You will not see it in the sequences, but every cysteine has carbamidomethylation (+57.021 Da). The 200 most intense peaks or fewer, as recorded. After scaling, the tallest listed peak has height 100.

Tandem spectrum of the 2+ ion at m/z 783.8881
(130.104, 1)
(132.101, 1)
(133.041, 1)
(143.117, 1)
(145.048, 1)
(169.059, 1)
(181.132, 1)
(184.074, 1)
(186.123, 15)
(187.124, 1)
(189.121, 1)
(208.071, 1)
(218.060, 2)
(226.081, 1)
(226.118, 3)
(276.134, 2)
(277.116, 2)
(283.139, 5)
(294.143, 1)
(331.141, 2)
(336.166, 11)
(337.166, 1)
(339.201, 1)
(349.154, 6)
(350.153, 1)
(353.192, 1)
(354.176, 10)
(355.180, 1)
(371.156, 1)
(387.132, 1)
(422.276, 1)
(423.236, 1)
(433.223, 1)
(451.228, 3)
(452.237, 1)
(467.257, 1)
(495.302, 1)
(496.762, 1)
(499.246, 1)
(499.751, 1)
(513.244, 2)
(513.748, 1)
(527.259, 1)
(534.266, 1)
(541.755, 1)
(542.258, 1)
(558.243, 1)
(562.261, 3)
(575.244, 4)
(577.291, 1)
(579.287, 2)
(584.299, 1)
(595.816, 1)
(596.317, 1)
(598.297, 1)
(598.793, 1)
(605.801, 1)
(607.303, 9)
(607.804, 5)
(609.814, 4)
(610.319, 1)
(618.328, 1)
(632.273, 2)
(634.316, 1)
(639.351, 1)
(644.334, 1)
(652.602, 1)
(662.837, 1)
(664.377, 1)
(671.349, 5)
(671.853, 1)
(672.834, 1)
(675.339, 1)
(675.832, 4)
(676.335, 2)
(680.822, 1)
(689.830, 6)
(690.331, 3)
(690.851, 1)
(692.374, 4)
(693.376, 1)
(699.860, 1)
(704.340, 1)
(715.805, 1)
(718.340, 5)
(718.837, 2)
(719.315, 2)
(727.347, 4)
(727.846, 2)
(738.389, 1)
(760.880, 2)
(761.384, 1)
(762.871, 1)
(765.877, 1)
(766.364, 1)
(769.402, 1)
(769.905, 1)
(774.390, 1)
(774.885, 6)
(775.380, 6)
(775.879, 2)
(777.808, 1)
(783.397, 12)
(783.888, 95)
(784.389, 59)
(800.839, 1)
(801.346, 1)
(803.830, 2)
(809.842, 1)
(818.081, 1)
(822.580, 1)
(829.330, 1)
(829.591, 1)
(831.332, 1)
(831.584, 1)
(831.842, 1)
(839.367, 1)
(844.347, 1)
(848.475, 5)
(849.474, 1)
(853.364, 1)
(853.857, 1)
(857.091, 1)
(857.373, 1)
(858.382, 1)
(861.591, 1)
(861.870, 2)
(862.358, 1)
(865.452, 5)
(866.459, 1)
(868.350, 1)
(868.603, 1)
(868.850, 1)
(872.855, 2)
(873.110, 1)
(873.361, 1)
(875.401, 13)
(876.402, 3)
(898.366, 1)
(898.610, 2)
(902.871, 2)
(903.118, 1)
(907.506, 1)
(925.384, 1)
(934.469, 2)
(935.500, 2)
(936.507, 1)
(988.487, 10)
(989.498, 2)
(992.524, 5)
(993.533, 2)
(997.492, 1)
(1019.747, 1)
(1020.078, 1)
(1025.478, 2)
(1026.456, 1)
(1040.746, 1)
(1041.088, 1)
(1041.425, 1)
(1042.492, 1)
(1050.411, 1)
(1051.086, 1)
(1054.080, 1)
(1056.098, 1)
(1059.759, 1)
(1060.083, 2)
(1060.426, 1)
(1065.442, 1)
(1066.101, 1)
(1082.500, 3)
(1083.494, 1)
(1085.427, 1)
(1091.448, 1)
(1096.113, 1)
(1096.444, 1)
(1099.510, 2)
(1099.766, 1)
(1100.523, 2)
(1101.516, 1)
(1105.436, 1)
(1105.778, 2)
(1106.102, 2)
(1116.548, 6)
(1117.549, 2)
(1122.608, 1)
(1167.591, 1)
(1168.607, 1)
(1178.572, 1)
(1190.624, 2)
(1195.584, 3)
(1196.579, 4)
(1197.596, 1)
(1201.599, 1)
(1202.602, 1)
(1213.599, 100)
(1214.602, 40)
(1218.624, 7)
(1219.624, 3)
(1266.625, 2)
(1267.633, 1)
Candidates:
1. AN(-nh3)GKPQIRSGPECGL - 0.75
Measured neutral mass: 1565.762 Da
Peak labels: 132.101 [y1], 133.041 [immonium C(cam)], 169.059 [b2], 186.123 [int GK], 189.121 [y2], 208.071 [b3-H2O], 218.060 [int CG], 226.081 [b3], 226.118 [int PQ], 283.139 [int N(-nh3)GK], 331.141 [y3-H2O], 336.166 [b4-H2O], 339.201 [int PQI], 349.154 [y3], 354.176 [b4], 355.180 [b4 M+1], 371.156 [int SGPE], 387.132 [int PEC], 423.236 [a5], 433.223 [b5-H2O], 451.228 [b5], 495.302 [int PQIR], 496.762 [b10^2+], 562.261 [b6-NH3], 575.244 [y5], 579.287 [b6], 598.297 [y11-H2O^2+], 598.793 [y11-NH3^2+], 607.303 [y11^2+], 607.804 [y11^2+ M+1], 609.814 [b12^2+], 610.319 [b12^2+ M+1], 632.273 [y6], 662.837 [y12-NH3^2+], 664.377 [a7], 671.349 [y12^2+], 671.853 [y12^2+ M+1], 675.339 [b7-NH3], 680.822 [b13-H2O^2+], 689.830 [b13^2+], 690.331 [b13^2+ M+1], 690.851 [y13-H2O^2+], 692.374 [b7], 693.376 [b7 M+1], 699.860 [y13^2+], 718.340 [b14^2+], 718.837 [b14^2+ M+1], 774.885 [precursor-H2O^2+], 775.380 [precursor-H2O^2+ M+1], 775.879 [precursor-H2O^2+ M+2], 783.888 [precursor^2+], 784.389 [precursor^2+ M+1], 848.475 [b8], 849.474 [b8 M+1], 858.382 [y8-NH3], 875.401 [y8], 876.402 [y8 M+1], 907.506 [a9], 935.500 [b9], 936.507 [b9 M+1], 988.487 [y9], 989.498 [y9 M+1], 992.524 [b10], 993.533 [b10 M+1], 1099.510 [y10-NH3], 1100.523 [y10-NH3 M+1], 1116.548 [y10], 1117.549 [y10 M+1], 1190.624 [a12], 1195.584 [y11-H2O], 1196.579 [y11-NH3], 1201.599 [b12-NH3], 1202.602 [b12-NH3 M+1], 1213.599 [y11], 1214.602 [y11 M+1], 1218.624 [b12], 1219.624 [b12 M+1]

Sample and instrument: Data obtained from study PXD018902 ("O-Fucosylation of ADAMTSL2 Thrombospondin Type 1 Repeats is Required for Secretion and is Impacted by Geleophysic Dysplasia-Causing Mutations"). Sample origin: Mus musculus. Recorded for this sample: strain: HEK293T (expression host); material: purified recombinant ADAMTSL2-Myc-6xHis protein. Digestion of the proteins employed chymotrypsin. Data were collected with HCD fragmentation on Q Exactive.